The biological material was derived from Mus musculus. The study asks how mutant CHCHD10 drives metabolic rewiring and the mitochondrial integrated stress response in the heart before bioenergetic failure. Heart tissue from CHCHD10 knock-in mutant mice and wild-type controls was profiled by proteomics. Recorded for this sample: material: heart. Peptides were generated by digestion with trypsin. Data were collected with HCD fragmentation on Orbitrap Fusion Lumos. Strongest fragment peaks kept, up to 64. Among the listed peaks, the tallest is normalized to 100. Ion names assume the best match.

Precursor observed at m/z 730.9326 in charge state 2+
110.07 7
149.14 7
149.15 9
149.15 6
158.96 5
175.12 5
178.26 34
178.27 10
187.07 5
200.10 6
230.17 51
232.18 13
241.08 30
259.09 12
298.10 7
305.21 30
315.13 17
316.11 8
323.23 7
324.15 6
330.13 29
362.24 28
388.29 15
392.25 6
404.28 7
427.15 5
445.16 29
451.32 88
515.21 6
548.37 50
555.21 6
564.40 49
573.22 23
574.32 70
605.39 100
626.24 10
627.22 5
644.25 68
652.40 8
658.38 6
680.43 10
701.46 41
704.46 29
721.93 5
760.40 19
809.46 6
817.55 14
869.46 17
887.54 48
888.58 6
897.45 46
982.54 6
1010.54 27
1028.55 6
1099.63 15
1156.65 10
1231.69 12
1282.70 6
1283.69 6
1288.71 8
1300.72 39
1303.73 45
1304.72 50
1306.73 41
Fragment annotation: 451.32 (y1 +K(tmtpro)), 564.40 (y2 +L), 701.46 (y3 +H), 887.54 (y4 +W), 1099.63 (y6 +PD), 362.24 (b1 +(tmtpro)-G), 574.32 (b3 +PD), 760.40 (b4 +W), 897.45 (b5 +H), 1010.54 (b6 +L), 869.46 (a5), 982.54 (a6), 721.93 (precursor-H2O²⁺), 110.07 (imm(H)), 305.21 (tag ion)
Best match: (tmtpro)-GPDWHLK(tmtpro)
Est. probability: 0.95
Lower-ranked matches: none in contention
PTMs: a TMTpro tag on the N-terminus and a TMTpro tag on K7; Elemental formula: C56[13C]14H107N13[15N]4O16; Share of listed intensity explained: 35%; Backbone bonds with an ion: 5 of 6; Organism: Mus musculus; Observed mass: 1459.851 Da; Order not fixed by the main ion series: P2-D3